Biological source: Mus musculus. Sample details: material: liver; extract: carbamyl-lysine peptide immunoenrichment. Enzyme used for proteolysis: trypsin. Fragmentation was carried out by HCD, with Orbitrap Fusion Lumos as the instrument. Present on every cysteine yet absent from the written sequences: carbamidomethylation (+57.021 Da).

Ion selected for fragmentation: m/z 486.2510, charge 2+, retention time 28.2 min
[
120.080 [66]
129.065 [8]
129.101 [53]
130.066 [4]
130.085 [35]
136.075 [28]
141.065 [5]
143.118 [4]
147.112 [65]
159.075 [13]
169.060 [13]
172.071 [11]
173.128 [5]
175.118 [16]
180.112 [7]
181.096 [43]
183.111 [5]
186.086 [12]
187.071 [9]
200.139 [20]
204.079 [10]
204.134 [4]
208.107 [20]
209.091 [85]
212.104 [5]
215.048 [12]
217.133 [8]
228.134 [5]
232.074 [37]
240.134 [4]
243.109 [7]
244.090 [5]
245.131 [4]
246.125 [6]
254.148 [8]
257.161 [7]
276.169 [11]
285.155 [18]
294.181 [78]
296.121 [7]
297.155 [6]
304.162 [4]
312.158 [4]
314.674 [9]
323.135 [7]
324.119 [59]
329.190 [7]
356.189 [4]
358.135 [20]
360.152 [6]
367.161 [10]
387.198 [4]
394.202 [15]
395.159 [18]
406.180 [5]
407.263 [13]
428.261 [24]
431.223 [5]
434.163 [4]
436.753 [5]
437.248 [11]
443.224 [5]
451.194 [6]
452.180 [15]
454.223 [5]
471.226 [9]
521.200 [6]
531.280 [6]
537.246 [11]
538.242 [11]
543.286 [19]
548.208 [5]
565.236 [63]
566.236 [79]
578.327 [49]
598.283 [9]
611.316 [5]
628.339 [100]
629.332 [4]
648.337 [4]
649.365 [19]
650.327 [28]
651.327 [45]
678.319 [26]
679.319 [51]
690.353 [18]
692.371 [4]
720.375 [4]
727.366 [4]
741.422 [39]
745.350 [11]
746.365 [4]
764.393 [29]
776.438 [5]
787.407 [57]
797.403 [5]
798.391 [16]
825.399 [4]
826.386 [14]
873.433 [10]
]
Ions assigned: none
Candidate peptides: unidentified